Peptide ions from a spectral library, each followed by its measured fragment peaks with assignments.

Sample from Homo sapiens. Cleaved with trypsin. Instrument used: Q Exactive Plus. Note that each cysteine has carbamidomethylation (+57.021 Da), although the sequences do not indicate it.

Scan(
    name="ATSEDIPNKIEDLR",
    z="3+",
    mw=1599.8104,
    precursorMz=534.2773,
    data={127.086: 98, 129.102: 77, 136.064: 154, 145.097: (249, "a2"), 152.056: 408, 155.081: (44, "b2-H2O"), 159.091: 37, 161.092: (18, "int. TS-CO"), 171.076: (39, "int. TS-H2O"), 173.093: (162, "b2"), 175.119: (121, "y1"), 189.086: (107, "int. TS"), 201.123: 118, 203.068: 17, 209.091: 19, 212.102: (106, "int. PN"), 217.081: (126, "int. SE"), 221.082: 18, 226.119: 21, 242.113: (22, "b3-H2O"), 245.075: (37, "int. ED"), 258.150: 37, 272.173: 59, 285.133: 47, 288.202: (999, "y2"), 300.060: 24, 306.676: 261, 313.128: 94, 323.171: 74, 332.108: (494, "int. SED"), 340.197: (124, "int. PNK"), 403.228: (40, "y3"), 453.276: 49, 484.264: (107, "y8-NH3^2"), 492.776: (522, "y8^2"), 515.296: 190, 532.270: (151, "y4"), 549.319: (133, "y9^2"), 612.345: 331, 645.355: (243, "y5"), 697.351: (209, "int. PNKIED"), 714.865: (154, "y12^2"), 773.449: (159, "y6"), 887.490: (116, "y7"), 984.545: (868, "y8")}
)
ID confidence: 0.99